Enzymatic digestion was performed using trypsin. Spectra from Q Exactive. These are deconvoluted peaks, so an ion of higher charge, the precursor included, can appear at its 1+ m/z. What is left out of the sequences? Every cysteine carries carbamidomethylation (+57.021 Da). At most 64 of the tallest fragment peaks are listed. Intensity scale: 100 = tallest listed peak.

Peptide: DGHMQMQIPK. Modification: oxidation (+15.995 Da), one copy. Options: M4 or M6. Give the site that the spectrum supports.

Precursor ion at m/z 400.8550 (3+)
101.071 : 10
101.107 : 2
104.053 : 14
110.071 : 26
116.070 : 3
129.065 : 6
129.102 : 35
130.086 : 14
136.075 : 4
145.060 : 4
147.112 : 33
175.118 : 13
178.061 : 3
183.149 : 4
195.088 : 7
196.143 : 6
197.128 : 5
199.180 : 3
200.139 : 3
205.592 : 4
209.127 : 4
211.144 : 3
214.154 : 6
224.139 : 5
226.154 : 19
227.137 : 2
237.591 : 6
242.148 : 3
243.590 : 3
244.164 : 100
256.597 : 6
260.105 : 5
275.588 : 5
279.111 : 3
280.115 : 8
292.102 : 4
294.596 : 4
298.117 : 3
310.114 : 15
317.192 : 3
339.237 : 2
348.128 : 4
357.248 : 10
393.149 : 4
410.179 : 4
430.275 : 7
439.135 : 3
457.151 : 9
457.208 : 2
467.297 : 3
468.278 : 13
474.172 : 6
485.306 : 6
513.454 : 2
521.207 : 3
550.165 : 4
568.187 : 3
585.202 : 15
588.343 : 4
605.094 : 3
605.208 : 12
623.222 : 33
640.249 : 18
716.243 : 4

The location is M4: DGHM(ox)QMQIPK. Placement on M4 fits b4+ at 457.151 and b5+ at 585.202; placement on M6 does not.

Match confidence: almost certain, 98%
Matched peaks: 147.112 = y1+; 244.164 = y2+; 357.248 = y3+; 485.306 = y4+; 310.114 = b3+; 457.151 = b4+; 585.202 = b5+; 716.243 = b6+; 129.102 = y1-H2O+; 130.086 = y1-NH3+; 226.154 = y2-H2O+; 227.137 = y2-NH3+; 339.237 = y3-H2O+; 467.297 = y4-H2O+; 468.278 = y4-NH3+; 292.102 = b3-H2O+; 393.149 = b4-CH4SO+; 439.135 = b4-H2O+; 521.207 = b5-CH4SO+; 145.060 = a2+; 183.149 = int IP-CO; 195.088 = int GH; 211.144 = int IP; 214.154 = int QI-CO; 242.148 = int QI; 260.105 = int QM; 101.071 = immonium Q; 101.107 = immonium K; 104.053 = immonium M; 110.071 = immonium H